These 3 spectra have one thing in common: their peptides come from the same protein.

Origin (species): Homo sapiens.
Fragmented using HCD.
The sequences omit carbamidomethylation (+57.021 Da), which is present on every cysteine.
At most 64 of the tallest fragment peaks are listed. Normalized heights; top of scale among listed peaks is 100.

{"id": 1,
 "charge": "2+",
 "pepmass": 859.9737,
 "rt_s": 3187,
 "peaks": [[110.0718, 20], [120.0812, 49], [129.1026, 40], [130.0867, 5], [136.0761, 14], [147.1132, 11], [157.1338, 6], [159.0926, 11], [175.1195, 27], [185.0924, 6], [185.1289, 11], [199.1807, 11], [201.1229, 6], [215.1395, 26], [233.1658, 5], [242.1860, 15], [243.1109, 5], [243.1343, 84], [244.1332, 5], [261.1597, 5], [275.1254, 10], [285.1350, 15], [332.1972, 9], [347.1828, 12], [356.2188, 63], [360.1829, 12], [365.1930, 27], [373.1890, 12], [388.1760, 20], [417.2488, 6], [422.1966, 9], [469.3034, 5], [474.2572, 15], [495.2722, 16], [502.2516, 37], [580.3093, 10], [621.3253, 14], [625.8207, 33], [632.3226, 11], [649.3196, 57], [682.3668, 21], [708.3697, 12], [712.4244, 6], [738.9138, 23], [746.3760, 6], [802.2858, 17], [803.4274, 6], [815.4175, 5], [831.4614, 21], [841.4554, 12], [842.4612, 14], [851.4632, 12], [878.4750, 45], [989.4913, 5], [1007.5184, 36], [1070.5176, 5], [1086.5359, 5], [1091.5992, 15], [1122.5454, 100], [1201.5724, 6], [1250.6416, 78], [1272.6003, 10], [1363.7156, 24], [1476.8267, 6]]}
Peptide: LELLKDEGLQYLER
Confidence in the match: firm
Labelled peaks: y1 (175.12), y3 (417.25), y4 (580.31), y5 (708.37), y7 (878.48), y8 (1007.52), y9 (1122.55), y10 (1250.64), y10++ (625.82), y11 (1363.72), y11++ (682.37), y12++ (738.91), y13++ (803.43), b2 (243.13), b3 (356.22), b4 (469.30), b6 (712.42), a2 (215.14), parent-NH3++ (851.46), internal LK (242.19), imm Y (136.08)

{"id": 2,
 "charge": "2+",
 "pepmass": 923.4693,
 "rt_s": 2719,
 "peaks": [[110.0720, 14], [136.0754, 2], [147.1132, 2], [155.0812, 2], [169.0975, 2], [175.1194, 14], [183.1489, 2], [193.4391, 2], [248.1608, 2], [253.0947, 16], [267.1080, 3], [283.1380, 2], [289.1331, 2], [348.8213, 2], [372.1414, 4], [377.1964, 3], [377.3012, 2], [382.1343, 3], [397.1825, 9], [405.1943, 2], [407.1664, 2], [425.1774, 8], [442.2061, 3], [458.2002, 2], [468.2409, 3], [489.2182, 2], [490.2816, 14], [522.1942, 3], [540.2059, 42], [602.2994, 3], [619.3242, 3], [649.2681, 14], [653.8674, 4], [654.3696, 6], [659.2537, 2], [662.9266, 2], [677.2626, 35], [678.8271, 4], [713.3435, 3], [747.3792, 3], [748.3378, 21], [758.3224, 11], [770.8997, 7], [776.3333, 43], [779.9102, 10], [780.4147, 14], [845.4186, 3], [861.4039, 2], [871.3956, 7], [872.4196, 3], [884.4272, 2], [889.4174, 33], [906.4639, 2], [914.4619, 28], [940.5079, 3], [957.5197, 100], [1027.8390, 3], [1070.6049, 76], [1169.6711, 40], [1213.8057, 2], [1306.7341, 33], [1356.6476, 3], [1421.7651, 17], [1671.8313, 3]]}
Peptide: GTEHDHVLPLQELAMR
Confidence in the match: firm
Labelled peaks: y1 (175.12), y3 (377.20), y4 (490.28), y5 (619.32), y6 (747.38), y8 (957.52), y9 (1070.60), y10 (1169.67), y11 (1306.73), y11++ (653.87), y12 (1421.77), y13++ (779.91), b4 (425.18), b5 (540.21), b6 (677.26), b7 (776.33), b8 (889.42), b12 (1356.65), b12++ (678.83), b14++ (770.90), b15 (1671.83), y2-NH3 (289.13), y5-NH3 (602.30), b4-H2O (407.17), b5-H2O (522.19), b6-H2O (659.25), b7-H2O (758.32), a4 (397.18), a6 (649.27), a7 (748.34), parent-H2O++ (914.46), internal HD (253.09), internal EH (267.11), internal EHD (382.13), internal HDHV (489.22), imm H (110.07), y13++ isotope (780.41)

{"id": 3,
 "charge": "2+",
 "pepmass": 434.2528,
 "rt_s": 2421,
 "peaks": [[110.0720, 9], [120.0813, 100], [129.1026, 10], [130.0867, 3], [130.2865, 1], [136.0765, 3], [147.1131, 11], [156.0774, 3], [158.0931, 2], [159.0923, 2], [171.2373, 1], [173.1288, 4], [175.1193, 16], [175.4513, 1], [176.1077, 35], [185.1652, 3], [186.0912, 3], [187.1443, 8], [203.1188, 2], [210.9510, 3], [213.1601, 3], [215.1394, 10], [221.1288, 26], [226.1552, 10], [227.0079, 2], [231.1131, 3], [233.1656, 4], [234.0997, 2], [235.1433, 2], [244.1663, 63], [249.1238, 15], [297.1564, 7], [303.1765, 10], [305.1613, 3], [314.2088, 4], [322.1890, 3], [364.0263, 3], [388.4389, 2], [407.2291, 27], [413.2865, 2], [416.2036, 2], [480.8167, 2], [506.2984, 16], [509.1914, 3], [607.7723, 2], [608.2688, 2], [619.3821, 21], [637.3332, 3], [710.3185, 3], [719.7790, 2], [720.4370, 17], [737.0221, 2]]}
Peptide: FTIVYPK
Confidence in the match: firm
Labelled peaks: y1 (147.11), y2 (244.17), y3 (407.23), y4 (506.30), y5 (619.38), y6 (720.44), b2 (249.12), y1-H2O (129.10), y1-NH3 (130.09), y2-H2O (226.16), b2-H2O (231.11), a2 (221.13), internal IV-CO (185.17), internal TI-CO (187.14), internal IV (213.16), internal TI (215.14), internal TIV (314.21), imm F (120.08), imm Y (136.08)

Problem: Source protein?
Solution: Leucine-rich repeat-containing protein 28 (LRRC28, Q86X40).

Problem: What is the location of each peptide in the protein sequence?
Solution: LELLKDEGLQYLER (32-45), GTEHDHVLPLQELAMR (264-279), FTIVYPK (323-329).

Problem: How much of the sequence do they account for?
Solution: The peptides cover 37 of the 367 residues, i.e. 10%.